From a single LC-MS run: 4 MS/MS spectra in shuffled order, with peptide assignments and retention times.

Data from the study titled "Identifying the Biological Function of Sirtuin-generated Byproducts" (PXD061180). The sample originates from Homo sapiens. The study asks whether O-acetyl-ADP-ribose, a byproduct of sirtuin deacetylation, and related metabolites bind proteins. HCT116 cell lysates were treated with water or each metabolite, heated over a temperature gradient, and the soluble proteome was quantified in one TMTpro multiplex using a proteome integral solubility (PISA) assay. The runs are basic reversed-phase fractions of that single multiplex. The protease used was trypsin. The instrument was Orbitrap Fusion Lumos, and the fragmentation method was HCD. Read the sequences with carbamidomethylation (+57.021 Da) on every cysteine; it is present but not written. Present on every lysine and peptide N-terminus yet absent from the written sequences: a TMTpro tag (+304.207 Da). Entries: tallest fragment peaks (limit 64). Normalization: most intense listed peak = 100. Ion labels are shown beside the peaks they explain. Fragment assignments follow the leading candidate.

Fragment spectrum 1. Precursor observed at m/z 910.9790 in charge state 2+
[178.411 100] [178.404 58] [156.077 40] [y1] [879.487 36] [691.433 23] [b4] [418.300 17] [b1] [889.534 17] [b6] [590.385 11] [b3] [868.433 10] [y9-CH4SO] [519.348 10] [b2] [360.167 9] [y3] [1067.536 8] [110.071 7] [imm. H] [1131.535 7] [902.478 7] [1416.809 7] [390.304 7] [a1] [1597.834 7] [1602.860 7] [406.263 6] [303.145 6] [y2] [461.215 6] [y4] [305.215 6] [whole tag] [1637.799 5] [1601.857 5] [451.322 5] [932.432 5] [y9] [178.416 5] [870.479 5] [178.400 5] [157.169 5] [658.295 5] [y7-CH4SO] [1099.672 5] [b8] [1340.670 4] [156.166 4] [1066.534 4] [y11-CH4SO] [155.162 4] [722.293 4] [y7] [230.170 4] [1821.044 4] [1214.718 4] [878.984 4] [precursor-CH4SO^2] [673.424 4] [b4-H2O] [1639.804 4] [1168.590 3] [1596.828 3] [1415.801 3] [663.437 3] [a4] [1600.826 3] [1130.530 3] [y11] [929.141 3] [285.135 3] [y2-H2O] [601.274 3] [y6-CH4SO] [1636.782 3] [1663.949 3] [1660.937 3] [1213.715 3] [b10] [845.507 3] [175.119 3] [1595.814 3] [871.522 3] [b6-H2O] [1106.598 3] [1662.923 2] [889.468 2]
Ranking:
1) LTATPTPLGGM(+15.99)TGFH (secure, 99%)
RT (min): 49.2

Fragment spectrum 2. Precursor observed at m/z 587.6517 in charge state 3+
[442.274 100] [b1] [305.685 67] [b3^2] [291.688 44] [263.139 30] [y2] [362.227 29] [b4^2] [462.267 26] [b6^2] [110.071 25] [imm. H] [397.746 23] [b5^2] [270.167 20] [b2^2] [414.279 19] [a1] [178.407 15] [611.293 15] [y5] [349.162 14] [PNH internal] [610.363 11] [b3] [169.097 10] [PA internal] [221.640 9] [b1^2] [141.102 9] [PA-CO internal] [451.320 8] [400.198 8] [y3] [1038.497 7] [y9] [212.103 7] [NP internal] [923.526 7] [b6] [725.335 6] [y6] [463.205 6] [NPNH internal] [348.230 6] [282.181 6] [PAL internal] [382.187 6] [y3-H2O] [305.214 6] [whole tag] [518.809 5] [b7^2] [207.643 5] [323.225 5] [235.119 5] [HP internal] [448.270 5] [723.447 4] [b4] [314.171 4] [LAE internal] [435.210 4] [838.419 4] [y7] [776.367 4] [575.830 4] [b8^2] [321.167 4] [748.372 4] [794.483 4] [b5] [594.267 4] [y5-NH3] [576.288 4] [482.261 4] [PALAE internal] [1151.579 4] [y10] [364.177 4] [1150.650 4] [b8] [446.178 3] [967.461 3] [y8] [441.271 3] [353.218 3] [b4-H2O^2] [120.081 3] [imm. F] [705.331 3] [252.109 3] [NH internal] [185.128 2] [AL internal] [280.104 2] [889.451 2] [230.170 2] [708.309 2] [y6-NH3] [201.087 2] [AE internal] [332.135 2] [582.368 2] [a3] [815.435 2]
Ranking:
1) HPALAEINPNHPF (secure, 99%)
RT (min): 38.8

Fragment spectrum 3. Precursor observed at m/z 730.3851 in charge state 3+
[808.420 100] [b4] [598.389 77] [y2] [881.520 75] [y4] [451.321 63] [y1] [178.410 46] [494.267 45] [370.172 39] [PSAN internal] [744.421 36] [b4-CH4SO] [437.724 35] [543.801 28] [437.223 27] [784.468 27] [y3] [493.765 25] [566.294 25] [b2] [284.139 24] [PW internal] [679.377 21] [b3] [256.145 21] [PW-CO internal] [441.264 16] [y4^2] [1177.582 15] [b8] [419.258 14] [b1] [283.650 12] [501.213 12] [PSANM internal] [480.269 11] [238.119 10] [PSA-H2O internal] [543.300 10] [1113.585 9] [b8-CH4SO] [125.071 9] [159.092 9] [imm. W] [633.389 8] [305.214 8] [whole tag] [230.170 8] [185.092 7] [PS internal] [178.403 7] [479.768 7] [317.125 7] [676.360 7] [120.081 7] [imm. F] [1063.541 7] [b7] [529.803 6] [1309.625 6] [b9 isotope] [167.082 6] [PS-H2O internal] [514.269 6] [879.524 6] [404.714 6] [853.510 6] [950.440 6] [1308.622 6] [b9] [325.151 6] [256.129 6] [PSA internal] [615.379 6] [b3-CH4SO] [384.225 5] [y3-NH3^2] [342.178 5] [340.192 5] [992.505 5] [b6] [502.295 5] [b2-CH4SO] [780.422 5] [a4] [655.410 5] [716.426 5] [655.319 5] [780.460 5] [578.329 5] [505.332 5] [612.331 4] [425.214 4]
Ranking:
1) NM(+15.99)LEPSANMPWFK (secure, 99%)
RT (min): 72.2

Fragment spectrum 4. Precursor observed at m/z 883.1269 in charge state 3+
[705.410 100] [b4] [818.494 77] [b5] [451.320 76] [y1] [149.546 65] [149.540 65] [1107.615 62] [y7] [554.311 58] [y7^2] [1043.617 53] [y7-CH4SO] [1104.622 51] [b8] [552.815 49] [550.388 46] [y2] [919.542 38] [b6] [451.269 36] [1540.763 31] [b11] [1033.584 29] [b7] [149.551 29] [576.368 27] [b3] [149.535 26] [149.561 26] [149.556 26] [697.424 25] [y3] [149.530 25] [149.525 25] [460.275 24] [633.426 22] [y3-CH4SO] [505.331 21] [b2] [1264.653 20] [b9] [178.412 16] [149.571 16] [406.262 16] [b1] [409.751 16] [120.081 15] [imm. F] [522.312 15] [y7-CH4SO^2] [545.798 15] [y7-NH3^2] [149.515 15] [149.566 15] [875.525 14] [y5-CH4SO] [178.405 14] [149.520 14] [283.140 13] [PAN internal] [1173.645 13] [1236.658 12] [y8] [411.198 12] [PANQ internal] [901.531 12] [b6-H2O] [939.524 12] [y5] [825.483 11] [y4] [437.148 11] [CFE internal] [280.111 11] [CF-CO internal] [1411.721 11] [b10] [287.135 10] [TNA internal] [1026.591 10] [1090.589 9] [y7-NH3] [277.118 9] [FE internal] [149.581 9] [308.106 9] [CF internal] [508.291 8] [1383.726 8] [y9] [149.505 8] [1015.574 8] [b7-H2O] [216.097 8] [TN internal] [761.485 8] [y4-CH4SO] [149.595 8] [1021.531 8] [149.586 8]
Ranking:
1) TVAEITNACFEPANQM(+15.99)VK (secure, 99%)
RT (min): 51.8